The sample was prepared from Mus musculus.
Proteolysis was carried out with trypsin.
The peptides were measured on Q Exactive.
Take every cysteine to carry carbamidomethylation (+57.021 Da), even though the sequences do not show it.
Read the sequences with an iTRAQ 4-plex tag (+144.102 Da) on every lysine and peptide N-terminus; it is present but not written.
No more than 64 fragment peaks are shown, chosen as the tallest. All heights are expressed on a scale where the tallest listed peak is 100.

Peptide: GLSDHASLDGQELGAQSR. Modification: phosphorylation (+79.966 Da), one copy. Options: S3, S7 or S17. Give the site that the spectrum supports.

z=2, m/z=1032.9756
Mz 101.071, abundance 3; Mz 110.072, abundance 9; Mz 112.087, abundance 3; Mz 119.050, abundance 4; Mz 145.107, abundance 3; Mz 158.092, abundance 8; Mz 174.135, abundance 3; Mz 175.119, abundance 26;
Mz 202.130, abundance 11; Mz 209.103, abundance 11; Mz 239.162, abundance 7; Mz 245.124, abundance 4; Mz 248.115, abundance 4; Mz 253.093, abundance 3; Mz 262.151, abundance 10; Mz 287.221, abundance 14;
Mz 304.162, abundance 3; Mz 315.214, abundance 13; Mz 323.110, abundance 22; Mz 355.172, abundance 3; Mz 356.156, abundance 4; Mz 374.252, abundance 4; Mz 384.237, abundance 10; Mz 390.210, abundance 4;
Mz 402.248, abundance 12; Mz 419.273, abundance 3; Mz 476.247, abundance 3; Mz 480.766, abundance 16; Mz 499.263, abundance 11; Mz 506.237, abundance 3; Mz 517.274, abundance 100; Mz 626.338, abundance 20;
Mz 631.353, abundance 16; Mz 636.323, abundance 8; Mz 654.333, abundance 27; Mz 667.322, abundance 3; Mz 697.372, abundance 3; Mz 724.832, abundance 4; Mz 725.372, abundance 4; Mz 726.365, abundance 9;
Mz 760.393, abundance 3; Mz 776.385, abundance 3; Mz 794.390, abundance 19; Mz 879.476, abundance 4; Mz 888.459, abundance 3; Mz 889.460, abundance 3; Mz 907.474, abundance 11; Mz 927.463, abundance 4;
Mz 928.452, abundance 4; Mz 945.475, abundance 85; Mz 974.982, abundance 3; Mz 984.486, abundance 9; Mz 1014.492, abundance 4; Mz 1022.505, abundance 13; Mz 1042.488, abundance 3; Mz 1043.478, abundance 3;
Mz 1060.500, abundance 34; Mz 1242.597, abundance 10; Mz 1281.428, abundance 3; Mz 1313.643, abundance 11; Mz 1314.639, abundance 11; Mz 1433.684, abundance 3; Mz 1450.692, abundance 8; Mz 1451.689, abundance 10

Compatible with b(3) at 402.248, b(4) at 517.274 and b(5) at 654.333: S7. Not compatible: S3. Judged by y(6) at 631.353, y(9) at 945.475 and y(10) at 1060.500, the fit is to S7 and not to S17. The site of modification is S7; the peptide is GLSDHAS[Phospho]LDGQELGAQSR.

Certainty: confident
Labelled peaks: 175.119: y(1) | 262.151: y(2) | 390.210: y(3) | 631.353: y(6) | 760.393: y(7) | 888.459: y(8) | 945.475: y(9) | 1060.500: y(10) | 202.130: b(1) | 315.214: b(2) | 402.248: b(3) | 517.274: b(4) | 654.333: b(5) | 725.372: b(6) | 158.092: y(1)-NH3 | 245.124: y(2)-NH3 | 927.463: y(9)-H2O | 928.452: y(9)-NH3 | 1042.488: y(10)-H2O | 1043.478: y(10)-NH3 | 1242.597: y(12)-H3PO4 | 1313.643: y(13)-H3PO4 | 1450.692: y(14)-H3PO4 | 384.237: b(3)-H2O | 499.263: b(4)-H2O | 636.323: b(5)-H2O | 794.390: b(7)-H3PO4 | 907.474: b(8)-H3PO4 | 1022.505: b(9)-H3PO4 | 174.135: a(1) | 287.221: a(2) | 374.252: a(3) | 626.338: a(5) | 697.372: a(6) | 209.103: int(HA) | 253.093: int(DH) | 101.071: Imm-Q | 110.072: Imm-H | 112.087: Imm-R-NH3 | 889.460: y(8) M+1 | 1314.639: y(13)-H3PO4 M+1 | 1451.689: y(14)-H3PO4 M+1